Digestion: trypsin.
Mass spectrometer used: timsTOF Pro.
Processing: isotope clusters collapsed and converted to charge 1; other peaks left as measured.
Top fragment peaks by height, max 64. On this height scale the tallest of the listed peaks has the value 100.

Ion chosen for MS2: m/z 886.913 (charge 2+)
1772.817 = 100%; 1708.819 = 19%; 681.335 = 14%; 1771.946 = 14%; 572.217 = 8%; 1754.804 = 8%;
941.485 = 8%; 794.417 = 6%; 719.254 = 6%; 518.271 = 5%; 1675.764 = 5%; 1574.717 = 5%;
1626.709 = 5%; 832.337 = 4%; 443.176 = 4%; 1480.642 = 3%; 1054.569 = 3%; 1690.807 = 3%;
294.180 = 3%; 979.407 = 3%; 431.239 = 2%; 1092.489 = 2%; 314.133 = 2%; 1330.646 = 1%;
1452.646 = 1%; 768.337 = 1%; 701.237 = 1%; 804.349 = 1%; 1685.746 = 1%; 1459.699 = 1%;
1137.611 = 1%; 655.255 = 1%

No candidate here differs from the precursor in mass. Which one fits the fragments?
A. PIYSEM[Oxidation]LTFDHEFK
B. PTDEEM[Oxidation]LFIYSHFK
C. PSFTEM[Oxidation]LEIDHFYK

B = PTDEEM[Oxidation]LFIYSHFK.

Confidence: 0.99
Annotation: precursor = 1772.82; y5 = 681.34; b5 = 572.22; y7 = 941.49; y6 = 794.42; b6 = 719.25; y4 = 518.27; y13 = 1675.76; y12 = 1574.72; b13 = 1626.71; b7 = 832.34; b4 = 443.18; y8 = 1054.57; y2 = 294.18; b8 = 979.41; y3 = 431.24; b9 = 1092.49; b3 = 314.13; y10 = 1330.65; b7-CH4SO = 768.34; b6-H2O = 701.24; y11 = 1459.70; y9-CH4SO = 1137.61; b6-CH4SO = 655.26